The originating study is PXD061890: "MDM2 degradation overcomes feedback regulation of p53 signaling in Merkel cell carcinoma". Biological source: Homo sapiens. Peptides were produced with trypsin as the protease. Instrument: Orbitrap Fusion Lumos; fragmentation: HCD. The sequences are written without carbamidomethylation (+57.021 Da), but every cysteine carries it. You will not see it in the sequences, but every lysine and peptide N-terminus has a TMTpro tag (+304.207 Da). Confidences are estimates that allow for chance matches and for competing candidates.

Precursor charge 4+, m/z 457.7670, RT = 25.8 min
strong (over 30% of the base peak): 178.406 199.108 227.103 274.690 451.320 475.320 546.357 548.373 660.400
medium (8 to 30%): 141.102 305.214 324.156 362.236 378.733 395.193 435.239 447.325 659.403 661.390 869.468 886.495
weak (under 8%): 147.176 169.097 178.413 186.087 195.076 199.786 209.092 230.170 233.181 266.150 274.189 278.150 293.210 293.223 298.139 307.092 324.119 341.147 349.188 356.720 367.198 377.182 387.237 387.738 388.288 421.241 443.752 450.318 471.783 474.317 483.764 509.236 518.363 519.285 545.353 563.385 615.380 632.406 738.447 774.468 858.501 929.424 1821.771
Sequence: GLANPEPAPEPK - 99%
Mods: only the fixed ones
Molecular formula: C70[13C]14H136N16[15N]4O24
Mass error: +0.1 ppm
Bonds covered: 8 of 11
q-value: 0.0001
Species: Homo sapiens
Order taken from the database: P5-E6, P7-A8, P9-E10
Peak assignments: 451.32 (y1) | 548.37 (y2) | 274.69 (y2(2+)) | 774.47 (y4) | 387.74 (y4(2+)) | 471.78 (y6(2+)) | 362.24 (b1) | 475.32 (b2) | 546.36 (b3) | 660.40 (b4) | 886.50 (b6) | 659.40 (y3-H2O) | 378.73 (y4-H2O(2+)) | 869.47 (b6-NH3) | 447.33 (a2) | 518.36 (a3) | 632.41 (a4) | 858.50 (a6) | 141.10 (int. PA-CO) | 169.10 (int. PA) | 186.09 (int. AN) | 199.11 (int. PE-CO) | 209.09 (int. PE-H2O) | 227.10 (int. PE) | 266.15 (int. PAP) | 298.14 (int. EPA) | 324.16 (int. PEP) | 341.15 (int. NPE) | 395.19 (int. PEPA) | 305.21 (tag ion)